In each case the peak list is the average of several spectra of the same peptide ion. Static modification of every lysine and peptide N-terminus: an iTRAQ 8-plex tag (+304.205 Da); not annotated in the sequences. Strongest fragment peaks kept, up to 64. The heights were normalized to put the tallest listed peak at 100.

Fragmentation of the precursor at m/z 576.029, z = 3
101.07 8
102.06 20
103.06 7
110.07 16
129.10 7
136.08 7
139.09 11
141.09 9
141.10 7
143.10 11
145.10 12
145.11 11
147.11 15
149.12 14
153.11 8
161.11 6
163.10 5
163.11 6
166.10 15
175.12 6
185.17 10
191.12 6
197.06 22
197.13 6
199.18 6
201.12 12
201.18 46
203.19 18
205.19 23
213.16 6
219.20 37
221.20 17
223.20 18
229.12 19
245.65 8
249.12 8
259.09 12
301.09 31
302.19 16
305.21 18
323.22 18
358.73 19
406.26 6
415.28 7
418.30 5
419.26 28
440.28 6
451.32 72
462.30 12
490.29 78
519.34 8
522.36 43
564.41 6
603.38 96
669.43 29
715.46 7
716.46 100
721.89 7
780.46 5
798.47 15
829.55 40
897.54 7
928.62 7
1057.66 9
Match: NAILIVEFAK
Certainty: confident
Modifications: only the fixed ones | Formula: C67[13C]14H136N18[15N]2O20 | Theoretical neutral mass: 1725.0650 Da | Bonds covered: 9 of 9 | Order not fixed by the main ion series: none
Identified fragments: y1+ = 451.32, y2+ = 522.36, y3+ = 669.43, y4+ = 798.47, y5+ = 897.54, b1+ = 419.26, b2+ = 490.29, b3+ = 603.38, b4+ = 716.46, b5+ = 829.55, b6+ = 928.62, b7+ = 1057.66, y4-H2O+ = 780.46, a2+ = 462.30, internal-IV-CO = 185.17, internal-VE-CO = 201.12, internal-IV = 213.16, internal-VE = 229.12, imm. E = 102.06, cleaved tag = 305.21

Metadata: Derived from Escherichia coli. Fragmentation mode: HCD.